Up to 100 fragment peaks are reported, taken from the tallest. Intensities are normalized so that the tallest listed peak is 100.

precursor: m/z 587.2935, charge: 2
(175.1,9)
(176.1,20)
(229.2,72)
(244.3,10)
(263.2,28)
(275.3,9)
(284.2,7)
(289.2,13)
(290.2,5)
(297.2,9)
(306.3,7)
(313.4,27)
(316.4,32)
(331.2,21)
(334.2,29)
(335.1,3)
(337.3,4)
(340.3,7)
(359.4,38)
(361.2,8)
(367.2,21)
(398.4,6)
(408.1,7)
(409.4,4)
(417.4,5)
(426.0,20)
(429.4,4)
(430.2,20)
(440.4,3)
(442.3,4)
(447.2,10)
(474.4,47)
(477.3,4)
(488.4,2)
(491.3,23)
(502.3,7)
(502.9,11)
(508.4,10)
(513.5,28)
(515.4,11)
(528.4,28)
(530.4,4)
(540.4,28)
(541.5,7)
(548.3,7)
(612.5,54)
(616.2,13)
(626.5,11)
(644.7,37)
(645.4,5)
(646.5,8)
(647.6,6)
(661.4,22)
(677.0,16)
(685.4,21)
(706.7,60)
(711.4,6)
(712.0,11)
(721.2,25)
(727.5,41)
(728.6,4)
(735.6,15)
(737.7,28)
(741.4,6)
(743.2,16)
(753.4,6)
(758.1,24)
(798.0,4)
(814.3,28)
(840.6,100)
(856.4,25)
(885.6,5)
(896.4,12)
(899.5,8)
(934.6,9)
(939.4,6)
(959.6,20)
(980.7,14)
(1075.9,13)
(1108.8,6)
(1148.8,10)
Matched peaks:
175.1 → y1
289.2 → y2
513.5 → y4
612.5 → y5
727.5 → y6
840.6 → y7
334.2 → b2
447.2 → b3
661.4 → b5
885.6 → b7
316.4 → b2-H2O
429.4 → b3-H2O
306.3 → a2
728.6 → y6 isotope
Candidates, best first:
- FWLDVSHNR	confident
PTMs: none | Explained intensity: 26% | Cleavages seen: 6 of 8 | Protein: Insulin-like growth factor-binding protein complex acid labile subunit (IGFALS, P35858) | Precursor neutral mass: 1172.572 Da

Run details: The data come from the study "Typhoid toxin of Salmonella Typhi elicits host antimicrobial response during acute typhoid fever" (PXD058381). The origin of the sample is Homo sapiens. Plasma immunodepleted of 14 abundant proteins (MARS-14), acetone precipitated, S-Trap trypsin digestion; nanoLC (125 min gradient, C18) on Orbitrap Elite, label-free quantification with MaxQuant. Recorded for this sample: material: blood plasma, immunodepleted of 14 abundant proteins. Proteins were subjected to digestion with trypsin. Instrument and fragmentation method: LTQ Orbitrap Elite, CID. Fragment m/z values are accurate only to about 0.5.